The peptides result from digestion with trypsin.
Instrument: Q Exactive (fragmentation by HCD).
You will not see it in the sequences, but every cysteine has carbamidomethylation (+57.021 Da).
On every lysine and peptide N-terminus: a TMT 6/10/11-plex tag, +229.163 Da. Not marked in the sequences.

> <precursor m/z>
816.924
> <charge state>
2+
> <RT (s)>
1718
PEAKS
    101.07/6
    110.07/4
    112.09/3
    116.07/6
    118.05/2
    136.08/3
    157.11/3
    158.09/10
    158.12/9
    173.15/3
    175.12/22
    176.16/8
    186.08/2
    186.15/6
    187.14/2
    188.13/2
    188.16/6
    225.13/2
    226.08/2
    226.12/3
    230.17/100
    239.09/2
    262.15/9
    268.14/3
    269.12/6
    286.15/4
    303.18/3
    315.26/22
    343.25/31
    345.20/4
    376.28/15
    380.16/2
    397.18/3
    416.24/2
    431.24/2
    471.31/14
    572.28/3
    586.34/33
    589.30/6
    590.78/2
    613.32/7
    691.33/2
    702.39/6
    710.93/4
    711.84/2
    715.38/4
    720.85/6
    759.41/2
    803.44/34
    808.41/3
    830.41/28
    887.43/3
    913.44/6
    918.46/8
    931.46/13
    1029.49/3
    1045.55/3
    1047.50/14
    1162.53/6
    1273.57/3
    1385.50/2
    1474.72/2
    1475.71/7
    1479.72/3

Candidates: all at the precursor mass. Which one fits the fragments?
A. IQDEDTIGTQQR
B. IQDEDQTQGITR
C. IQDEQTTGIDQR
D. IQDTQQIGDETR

A

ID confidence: 99%
Fragment annotation: imm Q 101.07, imm R-NH3 112.09, y1-H2O 157.11, y1-NH3 158.09, y1 175.12, whole tag 230.17, y2-NH3 286.15, y2 303.18, a1 315.26, b1 343.25, y3 431.24, b2 471.31, y5-NH3 572.28, b3 586.34, y5 589.30, y6 702.39, b4 715.38, y7 803.44, p-NH3 2+ 808.41, b5 830.41, b6-H2O 913.44, y8 918.46, b6 931.46, y9-H2O 1029.49, y9 1047.50, y10 1162.53, y11-NH3 1273.57